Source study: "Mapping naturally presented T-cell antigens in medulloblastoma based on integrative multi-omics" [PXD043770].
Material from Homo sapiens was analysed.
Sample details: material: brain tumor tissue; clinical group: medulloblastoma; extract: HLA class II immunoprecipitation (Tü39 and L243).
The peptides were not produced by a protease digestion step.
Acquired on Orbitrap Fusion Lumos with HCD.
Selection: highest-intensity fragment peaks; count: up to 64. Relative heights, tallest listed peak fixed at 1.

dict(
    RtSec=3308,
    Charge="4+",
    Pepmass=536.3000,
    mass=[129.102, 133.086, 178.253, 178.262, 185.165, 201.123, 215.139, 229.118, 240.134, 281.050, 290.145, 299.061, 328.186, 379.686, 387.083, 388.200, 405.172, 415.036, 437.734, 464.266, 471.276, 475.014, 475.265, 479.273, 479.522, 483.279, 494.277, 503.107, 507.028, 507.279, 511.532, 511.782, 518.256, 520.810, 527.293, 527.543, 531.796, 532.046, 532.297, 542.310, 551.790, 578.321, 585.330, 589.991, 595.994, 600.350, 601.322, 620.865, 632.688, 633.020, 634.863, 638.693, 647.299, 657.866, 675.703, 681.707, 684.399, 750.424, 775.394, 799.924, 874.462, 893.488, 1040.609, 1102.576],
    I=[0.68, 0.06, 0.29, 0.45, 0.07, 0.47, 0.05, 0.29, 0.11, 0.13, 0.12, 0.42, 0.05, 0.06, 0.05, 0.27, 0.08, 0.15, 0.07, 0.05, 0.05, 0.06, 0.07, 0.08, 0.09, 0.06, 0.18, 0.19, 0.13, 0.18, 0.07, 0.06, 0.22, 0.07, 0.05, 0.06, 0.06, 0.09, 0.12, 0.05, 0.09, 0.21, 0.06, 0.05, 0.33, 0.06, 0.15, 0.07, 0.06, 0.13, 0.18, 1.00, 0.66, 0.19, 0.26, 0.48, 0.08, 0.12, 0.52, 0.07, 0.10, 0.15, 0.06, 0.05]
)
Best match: VEKGTQGKIVDLVKELDRD - near certain
Error: +0.8 ppm | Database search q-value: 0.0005 | Taxon: Homo sapiens | Observed mass: 2141.171 Da
Annotation: 638.693 (y17^3) | 647.299 (y5) | 775.394 (y6) | 681.707 (y18^3) | 201.123 (a2) | 595.994 (y16^3) | 229.118 (b2) | 388.200 (y6^2) | 518.256 (y4) | 578.321 (b11^2) | 657.866 (y11^2) | 494.277 (y8^2) | 634.863 (b12^2) | 601.322 (y10^2) | 893.488 (y16^2) | 750.424 (y13^2) | 290.145 (y2) | 532.297 (parent-17^4 iso1) | 874.462 (y7) | 532.046 (parent-17^4) | 479.522 (y17^4 iso1) | 551.790 (y9^2) | 405.172 (y3) | 684.399 (b13^2) | 479.273 (y17^4) | 511.532 (y18^4) | 520.810 (b10^2) | 437.734 (y7^2) | 379.686 (y6-17^2) | 511.782 (y18^4 iso1) | 531.796 (parent-18^4) | 1040.609 (b10) | 328.186 (internal IVD) | 1102.576 (y9) | 471.276 (b9^2) | 542.310 (b15^3)